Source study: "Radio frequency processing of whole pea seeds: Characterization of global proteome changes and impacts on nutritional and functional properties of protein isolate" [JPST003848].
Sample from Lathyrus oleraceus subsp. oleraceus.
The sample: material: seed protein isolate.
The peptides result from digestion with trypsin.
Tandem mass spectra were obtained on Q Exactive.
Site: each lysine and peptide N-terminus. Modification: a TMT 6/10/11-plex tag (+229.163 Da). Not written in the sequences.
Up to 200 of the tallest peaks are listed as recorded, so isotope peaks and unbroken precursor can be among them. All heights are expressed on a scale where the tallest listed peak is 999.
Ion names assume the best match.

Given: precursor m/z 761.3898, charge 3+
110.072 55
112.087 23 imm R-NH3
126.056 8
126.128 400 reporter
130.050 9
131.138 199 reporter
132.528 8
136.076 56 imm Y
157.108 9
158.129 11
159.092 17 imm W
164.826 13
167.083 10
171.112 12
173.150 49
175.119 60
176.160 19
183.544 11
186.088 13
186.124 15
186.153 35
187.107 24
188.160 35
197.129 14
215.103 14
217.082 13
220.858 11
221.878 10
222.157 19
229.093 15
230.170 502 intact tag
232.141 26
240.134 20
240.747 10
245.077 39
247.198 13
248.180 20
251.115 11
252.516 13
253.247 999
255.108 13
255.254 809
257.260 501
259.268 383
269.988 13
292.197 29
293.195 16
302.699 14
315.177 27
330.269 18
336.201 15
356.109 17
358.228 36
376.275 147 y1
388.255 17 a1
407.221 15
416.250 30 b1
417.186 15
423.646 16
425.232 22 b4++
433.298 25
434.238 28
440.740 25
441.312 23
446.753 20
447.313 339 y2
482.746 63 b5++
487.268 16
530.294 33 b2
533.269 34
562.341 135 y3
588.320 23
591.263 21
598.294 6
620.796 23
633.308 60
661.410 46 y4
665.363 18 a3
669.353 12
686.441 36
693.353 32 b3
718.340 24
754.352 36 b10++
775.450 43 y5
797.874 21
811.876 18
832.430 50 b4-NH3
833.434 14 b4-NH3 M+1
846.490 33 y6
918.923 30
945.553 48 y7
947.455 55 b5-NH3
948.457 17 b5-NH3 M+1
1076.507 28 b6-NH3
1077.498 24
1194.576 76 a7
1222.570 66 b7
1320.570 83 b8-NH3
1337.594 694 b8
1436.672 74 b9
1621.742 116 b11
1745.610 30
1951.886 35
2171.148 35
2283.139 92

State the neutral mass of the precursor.
The expression (m/z − 1.00728) × 3 evaluates to 2281.148 Da.

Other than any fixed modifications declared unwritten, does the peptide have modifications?
No.

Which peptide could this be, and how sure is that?
#1 WNYRDEEDVANVDAK, 99%

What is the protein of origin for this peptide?
Probable glucan 1,3-alpha-glucosidase (KIW84_051910, A0A9D5AGN1, Pisum sativum), residues 364 to 378.

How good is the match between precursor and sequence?
The calculated m/z equals 761.3866; accordingly, the error equals +4.2 ppm.

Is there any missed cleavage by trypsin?
The missed-cleavage count is 1, with no cut after R4.

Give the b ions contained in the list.
b1, b2, b3, b4, b5, b7, b8, b9, b10 and b11.